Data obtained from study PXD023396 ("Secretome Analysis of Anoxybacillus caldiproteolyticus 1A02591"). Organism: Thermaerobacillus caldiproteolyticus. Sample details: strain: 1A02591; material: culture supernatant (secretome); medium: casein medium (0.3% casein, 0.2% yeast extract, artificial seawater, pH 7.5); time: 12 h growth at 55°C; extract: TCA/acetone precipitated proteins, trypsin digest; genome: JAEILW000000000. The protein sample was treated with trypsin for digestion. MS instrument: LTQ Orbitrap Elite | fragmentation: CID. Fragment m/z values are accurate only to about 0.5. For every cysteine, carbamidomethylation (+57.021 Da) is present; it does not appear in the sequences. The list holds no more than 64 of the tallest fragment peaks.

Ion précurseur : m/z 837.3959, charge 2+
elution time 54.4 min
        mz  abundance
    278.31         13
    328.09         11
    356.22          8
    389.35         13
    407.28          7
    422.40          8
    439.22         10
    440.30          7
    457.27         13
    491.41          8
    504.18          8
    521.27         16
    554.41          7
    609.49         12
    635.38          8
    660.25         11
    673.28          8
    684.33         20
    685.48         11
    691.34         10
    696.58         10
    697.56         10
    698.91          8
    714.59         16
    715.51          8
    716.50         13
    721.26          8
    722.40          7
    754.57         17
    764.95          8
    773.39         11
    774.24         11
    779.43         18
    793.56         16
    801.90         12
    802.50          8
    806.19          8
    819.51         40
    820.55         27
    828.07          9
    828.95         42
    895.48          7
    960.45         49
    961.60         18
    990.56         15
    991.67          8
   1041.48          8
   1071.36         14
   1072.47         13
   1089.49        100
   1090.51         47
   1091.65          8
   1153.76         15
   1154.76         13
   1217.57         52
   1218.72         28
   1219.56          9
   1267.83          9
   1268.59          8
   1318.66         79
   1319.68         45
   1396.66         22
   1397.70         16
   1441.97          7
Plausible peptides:
1. AGNITKEEFYNEMK | 0.99
Monoisotopic mass: 1672.7767 Da
Share of listed intensity explained: 58%
Bond coverage: 12 of 13
Precursor neutral mass: 1672.777 Da
Residues the ladder does not order: M13-K14
Ion assignments: {"1089.49": "y(8)", "1318.66": "y(10)", "1217.57": "y(9)", "960.45": "y(7)", "1090.51": "y(8) isotope", "1319.68": "y(10) isotope", "1218.72": "y(9) isotope", "1396.66": "b(12)", "684.33": "y(5)", "961.60": "y(7) isotope", "1397.70": "b(12) isotope", "521.27": "y(4)", "990.56": "b(9)", "457.27": "b(5)", "716.50": "y(11) 2+", "278.31": "y(2)", "609.49": "y(9) 2+", "801.90": "y(13) 2+", "773.39": "y(12) 2+", "685.48": "y(5) isotope", "439.22": "b(5)-H2O", "991.67": "b(9) isotope", "422.40": "b(8) 2+", "698.91": "b(12) 2+", "504.18": "y(4)-NH3", "356.22": "b(4)", "407.28": "y(3)"}